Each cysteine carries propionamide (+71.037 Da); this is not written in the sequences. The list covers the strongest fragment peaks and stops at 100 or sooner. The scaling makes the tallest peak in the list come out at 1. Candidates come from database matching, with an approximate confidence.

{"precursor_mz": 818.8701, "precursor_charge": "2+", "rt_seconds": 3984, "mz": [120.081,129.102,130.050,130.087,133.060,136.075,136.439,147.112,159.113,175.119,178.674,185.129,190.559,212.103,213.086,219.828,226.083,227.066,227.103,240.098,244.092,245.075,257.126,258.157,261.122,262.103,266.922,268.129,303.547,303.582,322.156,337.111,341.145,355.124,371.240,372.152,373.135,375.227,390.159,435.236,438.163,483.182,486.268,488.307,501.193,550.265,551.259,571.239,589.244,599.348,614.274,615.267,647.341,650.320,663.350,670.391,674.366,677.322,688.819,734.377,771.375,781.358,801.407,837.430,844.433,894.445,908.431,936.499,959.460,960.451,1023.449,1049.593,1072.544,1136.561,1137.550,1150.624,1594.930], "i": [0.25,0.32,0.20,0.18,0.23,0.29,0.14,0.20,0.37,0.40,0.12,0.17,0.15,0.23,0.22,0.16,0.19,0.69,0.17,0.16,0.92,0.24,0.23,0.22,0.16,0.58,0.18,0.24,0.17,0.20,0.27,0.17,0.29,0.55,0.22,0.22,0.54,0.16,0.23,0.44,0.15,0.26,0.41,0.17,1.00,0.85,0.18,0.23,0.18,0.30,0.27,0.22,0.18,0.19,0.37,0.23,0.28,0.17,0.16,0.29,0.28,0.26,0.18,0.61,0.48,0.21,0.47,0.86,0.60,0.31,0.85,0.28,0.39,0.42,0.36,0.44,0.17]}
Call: [+42.0106]-SDQQLDCALDLM[+15.9949]R
Match probability: 0.99
Modified residues: acetylation on the N-terminus and oxidation on M12; Elemental formula: C65H109N19O26S2; Monoisotopic mass: 1635.7233 Da; Mass error: +1.5 ppm; Bonds covered: 12 of 12; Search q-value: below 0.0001; Precursor neutral mass: 1635.726 Da; Order not shown by the fragments: none
Peak labels:
mz,ion
501.193,b(4)
550.265,y(4)
1023.449,y(8)
227.066,b(2)-H2O
959.460,y(8)-CH4SO
355.124,b(3)-H2O
373.135,b(3)
844.433,y(7)-CH4SO
908.431,y(7)
435.236,y(3)
1136.561,y(9)
486.268,y(4)-CH4SO
175.119,y(1)
1072.544,y(9)-CH4SO
663.350,y(5)
599.348,y(5)-CH4SO
734.377,y(6)
322.156,y(2)
614.274,b(5)
483.182,b(4)-H2O
245.075,b(2)
670.391,y(6)-CH4SO
258.157,y(2)-CH4SO
372.152,internal DQQ
371.240,y(3)-CH4SO
130.050,b(1)

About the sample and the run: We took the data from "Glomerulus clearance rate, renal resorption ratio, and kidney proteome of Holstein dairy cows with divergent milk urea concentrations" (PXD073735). Sampled organism(s): Bos taurus. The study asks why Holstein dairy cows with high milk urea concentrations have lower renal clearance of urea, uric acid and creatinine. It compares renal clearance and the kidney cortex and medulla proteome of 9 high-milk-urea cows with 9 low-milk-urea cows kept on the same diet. Conditions of this sample: strain: German Holstein; material: kidney cortex and medulla; medium: total mixed ration, 15% crude protein. Cleavage enzyme: trypsin. The mass spectrometer was Q Exactive HF.